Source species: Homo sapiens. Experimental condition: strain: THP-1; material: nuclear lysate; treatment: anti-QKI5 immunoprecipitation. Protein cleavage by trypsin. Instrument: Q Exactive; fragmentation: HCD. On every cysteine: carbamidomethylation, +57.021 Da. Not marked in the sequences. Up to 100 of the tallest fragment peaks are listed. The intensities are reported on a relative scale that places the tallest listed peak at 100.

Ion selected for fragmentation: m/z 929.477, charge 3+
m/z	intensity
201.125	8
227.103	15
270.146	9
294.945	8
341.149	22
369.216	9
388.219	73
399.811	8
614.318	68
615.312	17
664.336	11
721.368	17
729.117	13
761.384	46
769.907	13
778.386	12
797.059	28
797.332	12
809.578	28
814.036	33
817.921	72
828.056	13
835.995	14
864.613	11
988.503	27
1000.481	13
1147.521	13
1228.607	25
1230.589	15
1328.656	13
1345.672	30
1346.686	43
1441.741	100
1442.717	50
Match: KVVGSM(+15.99)PTAGSAGSVPENLNLFPEPGSK
Confidence: 35%
Other possibilities: none of these - 65%
Neutral mass: 2785.409 Da
Explained peaks:
227.10 → PE internal
270.15 → PTA internal
388.22 → y4
614.32 → y6
664.34 → b15-H2O^2+
721.37 → y13^2+
761.38 → y7
988.50 → y9
1228.61 → b14-H2O
1230.59 → y25^2+
1328.66 → b15-NH3
1345.67 → b15
1346.69 → b15 isotope
1441.74 → y13
1442.72 → b16